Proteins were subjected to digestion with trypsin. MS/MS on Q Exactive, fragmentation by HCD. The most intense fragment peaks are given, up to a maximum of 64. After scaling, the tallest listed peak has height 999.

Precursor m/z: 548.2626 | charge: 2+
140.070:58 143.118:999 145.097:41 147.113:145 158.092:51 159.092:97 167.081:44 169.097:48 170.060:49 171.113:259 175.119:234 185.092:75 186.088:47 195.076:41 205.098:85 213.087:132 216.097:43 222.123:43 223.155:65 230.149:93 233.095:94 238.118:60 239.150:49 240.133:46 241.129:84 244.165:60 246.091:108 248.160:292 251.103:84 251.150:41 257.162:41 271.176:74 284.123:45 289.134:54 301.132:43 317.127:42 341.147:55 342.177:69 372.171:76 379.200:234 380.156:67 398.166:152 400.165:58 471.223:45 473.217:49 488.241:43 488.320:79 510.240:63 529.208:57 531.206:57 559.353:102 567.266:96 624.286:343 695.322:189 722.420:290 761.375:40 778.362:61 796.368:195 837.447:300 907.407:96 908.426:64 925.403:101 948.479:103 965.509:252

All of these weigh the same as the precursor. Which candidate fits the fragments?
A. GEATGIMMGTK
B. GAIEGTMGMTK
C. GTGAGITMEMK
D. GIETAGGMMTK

D fits best.

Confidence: 0.99
What each peak is: a2 (143.118), y1 (147.113), b2 (171.113), int AGG (186.088), int MT-28 (205.098), y2-18 (230.149), int MT (233.095), int GGM (246.091), y2 (248.160), int AGGM (317.127), y3 (379.200), y4 (510.240), y5 (567.266), y6 (624.286), y7 (695.322), y8-18 (778.362), y8 (796.368), y9-18 (907.407), y9 (925.403)